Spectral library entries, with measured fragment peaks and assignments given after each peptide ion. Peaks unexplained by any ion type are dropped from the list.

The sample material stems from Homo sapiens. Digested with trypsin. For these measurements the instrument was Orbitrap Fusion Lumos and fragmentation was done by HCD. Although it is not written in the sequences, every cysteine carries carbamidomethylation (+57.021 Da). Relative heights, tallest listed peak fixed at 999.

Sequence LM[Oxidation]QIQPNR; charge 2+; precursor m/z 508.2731
  902.457;54 "y7"
  838.462;82 "y7-CH4SO"
  755.422;999 "y6"
  738.400;207 "y6-NH3"
  627.359;426 "y5"
  514.278;377 "y4"
  499.271;378 "prec-H2O²⁺"
  497.248;150 "y4-NH3"
  496.266;116 "y4-H2O"
  476.275;135 "prec-CH4SO²⁺"
  389.187;272 "b3"
  386.217;758 "y3"
  369.191;177 "y3-NH3"
  325.189;87 "b3-CH4SO"
  276.103;109 "internal-M[Oxidation]Q"
  261.128;388 "b2"
  212.104;55 "internal-PN"
  197.130;241 "b2-CH4SO"
  175.120;367 "y1"
  158.093;72 "y1-NH3"
  157.110;57 "y1-H2O"
  112.087;68 "Imm-R-NH3"
P(correct): 0.99